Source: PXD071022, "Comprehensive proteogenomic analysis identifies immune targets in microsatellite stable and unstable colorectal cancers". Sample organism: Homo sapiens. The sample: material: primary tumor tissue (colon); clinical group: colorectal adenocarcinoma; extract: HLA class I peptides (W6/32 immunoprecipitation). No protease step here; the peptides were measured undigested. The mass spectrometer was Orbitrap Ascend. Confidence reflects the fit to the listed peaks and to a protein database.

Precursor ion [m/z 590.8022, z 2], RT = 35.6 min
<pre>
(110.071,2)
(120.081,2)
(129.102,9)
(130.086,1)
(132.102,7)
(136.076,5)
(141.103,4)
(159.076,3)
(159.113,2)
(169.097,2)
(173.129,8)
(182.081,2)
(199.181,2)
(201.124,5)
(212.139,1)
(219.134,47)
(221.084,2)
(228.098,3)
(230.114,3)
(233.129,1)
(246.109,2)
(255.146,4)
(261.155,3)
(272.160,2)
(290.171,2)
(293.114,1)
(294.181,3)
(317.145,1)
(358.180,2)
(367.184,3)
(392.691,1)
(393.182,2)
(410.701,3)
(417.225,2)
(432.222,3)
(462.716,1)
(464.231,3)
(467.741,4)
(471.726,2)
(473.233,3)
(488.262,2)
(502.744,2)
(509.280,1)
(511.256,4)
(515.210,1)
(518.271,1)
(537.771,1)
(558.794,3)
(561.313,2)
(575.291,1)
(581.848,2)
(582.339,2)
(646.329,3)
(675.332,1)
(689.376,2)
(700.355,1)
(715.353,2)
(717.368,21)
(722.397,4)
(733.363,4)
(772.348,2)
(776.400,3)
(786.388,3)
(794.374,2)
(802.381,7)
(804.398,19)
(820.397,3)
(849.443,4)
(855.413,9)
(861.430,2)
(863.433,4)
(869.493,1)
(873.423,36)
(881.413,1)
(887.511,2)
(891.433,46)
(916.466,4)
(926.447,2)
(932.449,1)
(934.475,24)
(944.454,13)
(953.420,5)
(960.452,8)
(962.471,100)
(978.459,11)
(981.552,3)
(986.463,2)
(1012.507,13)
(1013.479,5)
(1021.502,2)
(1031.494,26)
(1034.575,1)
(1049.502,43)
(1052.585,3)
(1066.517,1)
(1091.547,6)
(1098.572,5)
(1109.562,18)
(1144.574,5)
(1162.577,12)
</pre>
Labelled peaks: 132.10 = y1, 219.13 = y2, 290.17 = y3, 464.23 = y5, 849.44 = y8, 1012.51 = y9, 1109.56 = y10, 169.10 = b2, 488.26 = b4, 717.37 = b6, 804.40 = b7, 891.43 = b8, 962.47 = b9, 1049.50 = b10, 201.12 = y2-H2O, 272.16 = y3-H2O, 675.33 = y7-H2O, 1091.55 = y10-H2O, 786.39 = b7-H2O, 873.42 = b8-H2O, 944.45 = b9-H2O, 1031.49 = b10-H2O, 141.10 = a2, 689.38 = a6, 776.40 = a7, 863.43 = a8, 934.48 = a9, 1021.50 = a10, 159.08 = internal SA, 228.10 = internal SSA-H2O, 230.11 = internal TQ, 246.11 = internal SSA, 317.15 = internal TQS, 417.23 = internal PYR, 518.27 = internal PYRT, 733.36 = internal PYRTQS, 136.08 = imm. Y
ID: APYRTQSSASL
ID confidence: confident
Alternative assignments: none
Matched intensity: 71% | Cleavages seen: 9 of 10 | Protein match: RNA-binding protein 14 (RBM14, Q96PK6) | Position in protein: 514-524 | Residues the ladder does not order: T5-Q6
Further peaks fit a co-eluting peptide: KAFNQGKIFK (2+, m/z 590.85): 294.18 = y2, 646.33 = b6, 887.51 = b8, 981.55 = y8, 1034.58 = b9, 1052.59 = y9